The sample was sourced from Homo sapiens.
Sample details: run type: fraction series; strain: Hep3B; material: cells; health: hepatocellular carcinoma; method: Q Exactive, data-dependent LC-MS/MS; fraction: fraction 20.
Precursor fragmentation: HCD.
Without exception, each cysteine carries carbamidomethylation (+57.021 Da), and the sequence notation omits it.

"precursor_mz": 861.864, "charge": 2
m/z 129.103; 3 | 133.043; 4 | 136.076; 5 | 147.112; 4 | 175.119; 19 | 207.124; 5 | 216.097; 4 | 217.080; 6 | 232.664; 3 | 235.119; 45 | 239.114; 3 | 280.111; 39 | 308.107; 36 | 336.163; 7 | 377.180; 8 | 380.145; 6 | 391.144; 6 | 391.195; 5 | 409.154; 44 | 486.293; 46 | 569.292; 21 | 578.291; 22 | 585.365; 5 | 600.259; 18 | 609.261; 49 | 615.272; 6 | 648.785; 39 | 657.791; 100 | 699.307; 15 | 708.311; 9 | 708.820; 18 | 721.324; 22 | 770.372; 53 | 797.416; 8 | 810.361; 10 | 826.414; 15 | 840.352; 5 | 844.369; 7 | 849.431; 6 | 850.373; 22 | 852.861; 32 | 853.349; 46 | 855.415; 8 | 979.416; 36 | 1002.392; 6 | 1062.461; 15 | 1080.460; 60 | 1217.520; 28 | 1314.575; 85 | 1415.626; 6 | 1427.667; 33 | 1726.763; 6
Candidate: CFTPHTEEGCLSER - 99%
Modifications: only the fixed ones
Chemical formula: C70H107N21O26S2
Calculated mass: 1721.7138 Da
Matched intensity: 72%
Bonds covered: 9 of 13
From protein: Fatty acid synthase (FASN, P49327)
Position in protein: 1118-1131
Organism: Homo sapiens
Observed mass: 1721.713 Da
Marked peaks:
133.043: a1
175.119: y1
207.124: PH-28 internal
217.080: SE internal
235.119: PH internal
239.114: HT internal
280.111: a2
308.107: b2
391.144: b3-18
391.195: y3
409.154: b3
600.259: y10-18^2
609.261: y10^2
648.785: y11-18^2
657.791: y11^2
699.307: y12-18^2
708.311: y12^2
721.324: y6
850.373: y7
852.861: prec-18^2
853.349: prec-17^2
979.416: y8
1002.392: b8
1062.461: y9-18
1080.460: y9
1217.520: y10
1314.575: y11
1415.626: y12